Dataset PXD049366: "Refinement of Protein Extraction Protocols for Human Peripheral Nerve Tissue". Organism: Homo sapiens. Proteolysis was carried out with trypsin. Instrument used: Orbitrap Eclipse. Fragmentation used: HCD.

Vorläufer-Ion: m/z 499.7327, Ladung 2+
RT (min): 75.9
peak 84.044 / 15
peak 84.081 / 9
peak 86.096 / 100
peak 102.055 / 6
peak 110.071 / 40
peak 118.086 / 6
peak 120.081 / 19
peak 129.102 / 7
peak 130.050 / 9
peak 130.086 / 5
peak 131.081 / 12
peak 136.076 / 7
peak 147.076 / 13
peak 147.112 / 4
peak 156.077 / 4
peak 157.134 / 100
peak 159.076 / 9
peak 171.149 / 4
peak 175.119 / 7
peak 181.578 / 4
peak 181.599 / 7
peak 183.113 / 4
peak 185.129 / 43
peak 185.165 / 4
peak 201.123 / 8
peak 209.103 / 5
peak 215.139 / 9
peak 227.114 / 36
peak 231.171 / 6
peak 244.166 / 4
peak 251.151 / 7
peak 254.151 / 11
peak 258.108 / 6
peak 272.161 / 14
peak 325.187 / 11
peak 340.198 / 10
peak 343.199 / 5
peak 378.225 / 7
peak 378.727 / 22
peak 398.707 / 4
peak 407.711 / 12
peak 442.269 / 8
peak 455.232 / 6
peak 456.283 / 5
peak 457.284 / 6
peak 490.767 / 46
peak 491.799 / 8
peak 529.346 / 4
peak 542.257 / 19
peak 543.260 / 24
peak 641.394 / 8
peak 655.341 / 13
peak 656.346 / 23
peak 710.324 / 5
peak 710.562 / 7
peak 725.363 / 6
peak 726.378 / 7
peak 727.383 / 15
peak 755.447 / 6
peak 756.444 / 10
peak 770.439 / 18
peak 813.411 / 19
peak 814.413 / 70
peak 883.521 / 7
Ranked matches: {"AGTFQAFEQ": "35%", "another sequence or form": "65%"}
Measured neutral mass: 997.451 Da
Fragment annotation: 147.08 -> y1 +Q, 130.05 -> y1-NH3, 258.11 -> y2-H2O, 84.04 -> E-H2O immonium, 102.06 -> E immonium, 120.08 -> F immonium